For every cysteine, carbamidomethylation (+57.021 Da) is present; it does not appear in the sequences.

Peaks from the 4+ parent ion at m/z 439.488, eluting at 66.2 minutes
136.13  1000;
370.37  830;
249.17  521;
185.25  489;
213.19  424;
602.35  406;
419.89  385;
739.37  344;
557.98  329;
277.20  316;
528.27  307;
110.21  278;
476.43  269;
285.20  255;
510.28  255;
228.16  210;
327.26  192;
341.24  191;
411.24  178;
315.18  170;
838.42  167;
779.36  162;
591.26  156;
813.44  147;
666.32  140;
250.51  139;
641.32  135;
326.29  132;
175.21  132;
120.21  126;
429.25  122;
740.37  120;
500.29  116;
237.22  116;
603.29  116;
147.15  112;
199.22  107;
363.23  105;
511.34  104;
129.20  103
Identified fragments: [(175.21, "y1 +R"), (602.35, "y5"), (739.37, "y6 +H"), (370.37, "y6++"), (838.42, "y7 +V"), (419.89, "y7++"), (476.43, "y8++ +L"), (557.98, "y9++ +Y"), (285.20, "b2 +FH"), (429.25, "b4 +GS"), (528.27, "b5 +V"), (641.32, "b6 +L"), (341.24, "y3-H2O"), (510.28, "b5-H2O"), (110.21, "immonium H"), (136.13, "immonium Y"), (511.34, "b5-H2O isotope"), (603.29, "y5 isotope"), (740.37, "y6 isotope")]
Interpretation: FHGSVLYLVHNEALR - 0.99
Modifications: none; Formula: C81H123N23O21; Theoretical neutral mass: 1753.9264 Da; Cleavages seen: 9 of 14; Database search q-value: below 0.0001; From protein: Uncharacterized protein (SPN3US_0233, G5DEX6); Residues: 65-79; Observed mass: 1753.923 Da

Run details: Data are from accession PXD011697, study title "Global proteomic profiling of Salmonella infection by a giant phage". Taxonomy: Salmonella phage SPN3US. The sample: material: cells; medium: M9CA medium with glucose. Digestion was done with trypsin. The instrument was Orbitrap Fusion Lumos. Fragment masses are of low resolution, good to about 0.5 m/z.